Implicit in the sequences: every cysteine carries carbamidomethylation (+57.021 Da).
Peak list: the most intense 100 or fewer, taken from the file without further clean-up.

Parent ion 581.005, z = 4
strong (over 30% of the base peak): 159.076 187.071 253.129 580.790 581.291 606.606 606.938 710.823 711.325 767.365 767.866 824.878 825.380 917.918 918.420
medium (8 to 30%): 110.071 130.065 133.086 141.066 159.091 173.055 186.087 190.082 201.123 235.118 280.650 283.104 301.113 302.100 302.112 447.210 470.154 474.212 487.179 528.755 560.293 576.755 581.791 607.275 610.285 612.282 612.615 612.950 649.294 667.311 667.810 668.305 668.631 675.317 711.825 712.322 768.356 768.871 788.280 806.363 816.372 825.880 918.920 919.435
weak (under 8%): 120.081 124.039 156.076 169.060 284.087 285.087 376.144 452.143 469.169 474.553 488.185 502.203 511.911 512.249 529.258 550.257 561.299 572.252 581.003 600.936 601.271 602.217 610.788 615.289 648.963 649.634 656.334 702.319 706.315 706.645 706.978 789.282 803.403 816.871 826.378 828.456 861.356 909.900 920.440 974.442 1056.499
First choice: GEDGQWDLSNYHLMDLGHPH (confidence 99%)
Modifications: none | Molecular formula: C101H141N29O33S | Theoretical neutral mass: 2319.9967 Da | Intensity explained: 71% | Cleavages seen: 16 of 19 | Protein match: C-Jun-amino-terminal kinase-interacting protein 3 (MAPK8IP3, Q9UPT6) | Order not shown by the fragments: G1-E2, G4-Q5, G17-H18
Fragment annotation:
156.076  y1
253.129  y2
447.210  y4
560.293  y5
280.650  y5++
675.317  y6
806.363  y7
919.435  y8
1056.499  y9
528.755  y9++
610.285  y10++
667.311  y11++
710.823  y12++
474.212  y12+++
767.365  y13++
511.911  y13+++
824.878  y14++
550.257  y14+++
917.918  y15++
612.282  y15+++
187.071  b2
302.100  b3
487.179  b5
788.280  b7
235.118  y2-H2O
702.319  y12-NH3++
816.372  y14-NH3++
169.060  b2-H2O
284.087  b3-H2O
469.169  b5-H2O
470.154  b5-NH3
159.076  a2
576.755  precursor-NH3++++
581.003  precursor++++
173.055  internal-DG
186.087  internal-GQ
201.123  internal-LS
301.113  internal-DGQ
302.112  internal-WD
502.203  internal-SNYH
110.071  imm(H)
159.091  imm(W)
488.185  b5 isotope
512.249  y13+++ isotope
529.258  y9++ isotope
561.299  y5 isotope
610.788  y10++ isotope
612.615  y15+++ isotope
612.950  y15+++ 2nd isotope
667.810  y11++ isotope
711.325  y12++ isotope
711.825  y12++ 2nd isotope
712.322  y12++ 3rd isotope
767.866  y13++ isotope
789.282  b7 isotope
816.871  y14-NH3++ isotope
825.380  y14++ isotope
825.880  y14++ 2nd isotope
826.378  y14++ 3rd isotope
918.420  y15++ isotope
918.920  y15++ 2nd isotope
920.440  y8 isotope

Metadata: Source organism: Homo sapiens. Frag. method: HCD.